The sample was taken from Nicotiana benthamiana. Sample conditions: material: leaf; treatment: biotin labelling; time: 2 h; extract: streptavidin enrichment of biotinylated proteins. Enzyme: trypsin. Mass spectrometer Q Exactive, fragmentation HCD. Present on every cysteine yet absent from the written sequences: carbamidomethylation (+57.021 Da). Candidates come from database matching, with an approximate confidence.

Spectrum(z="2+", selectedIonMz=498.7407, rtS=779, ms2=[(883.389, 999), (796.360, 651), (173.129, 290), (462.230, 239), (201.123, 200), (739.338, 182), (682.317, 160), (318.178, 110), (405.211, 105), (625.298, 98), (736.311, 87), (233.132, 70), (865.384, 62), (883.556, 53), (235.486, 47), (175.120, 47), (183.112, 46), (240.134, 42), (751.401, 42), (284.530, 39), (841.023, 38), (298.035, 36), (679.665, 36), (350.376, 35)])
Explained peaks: 318.178 [y4], 405.211 [y5 +S], 462.230 [y6 +G], 625.298 [y7 +Y], 682.317 [y8 +G], 739.338 [y9 +G], 796.360 [y10 +G], 883.389 [y11 +S], 201.123 [b2 +IS], 865.384 [y11-H2O], 183.112 [b2-H2O], 240.134 [b3-H2O], 173.129 [a2]
Assignment: ISGGGYGSGGGK (confidence 0.99)
Modifications: none | Molecular formula: C41H65N13O16 | Calculated mass: 995.4672 Da | Error: -0.4 ppm | Intensity explained: 86% | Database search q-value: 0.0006 | Source protein: Keratin, type II cytoskeletal 2 epidermal (KRT2, P35908) | Residues the ladder does not order: G9-K12